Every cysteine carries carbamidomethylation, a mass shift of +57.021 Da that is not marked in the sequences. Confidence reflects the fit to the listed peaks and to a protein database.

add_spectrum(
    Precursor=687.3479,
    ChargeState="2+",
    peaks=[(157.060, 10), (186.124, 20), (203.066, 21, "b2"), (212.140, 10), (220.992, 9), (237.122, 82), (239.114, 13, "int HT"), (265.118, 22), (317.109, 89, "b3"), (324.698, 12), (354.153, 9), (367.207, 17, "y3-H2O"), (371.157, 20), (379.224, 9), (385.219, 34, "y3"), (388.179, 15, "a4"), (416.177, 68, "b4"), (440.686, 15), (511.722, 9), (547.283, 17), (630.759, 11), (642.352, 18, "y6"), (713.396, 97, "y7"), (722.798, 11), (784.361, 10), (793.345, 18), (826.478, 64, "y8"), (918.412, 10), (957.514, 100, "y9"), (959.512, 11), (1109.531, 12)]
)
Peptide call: SDNVMIATGVHTK selected as M+1
Match probability: 90%
Mods: none | Chemical formula: C57H97N17O20S | Intensity explained: 62% | Stretches of unproven order: S1-D2, T8-V10, H11-K13

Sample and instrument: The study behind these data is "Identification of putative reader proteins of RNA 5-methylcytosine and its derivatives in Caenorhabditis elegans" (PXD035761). The biological source of the sample is Caenorhabditis elegans. Sample details: material: whole worm lysate, RNA bait pulldown; time: gravid adult; medium: NGM plates with E. coli HB101. Digestion was done with trypsin. Measurements were performed with Q Exactive as the instrument. Charge deconvolution was applied to those fragments whose charge was readable.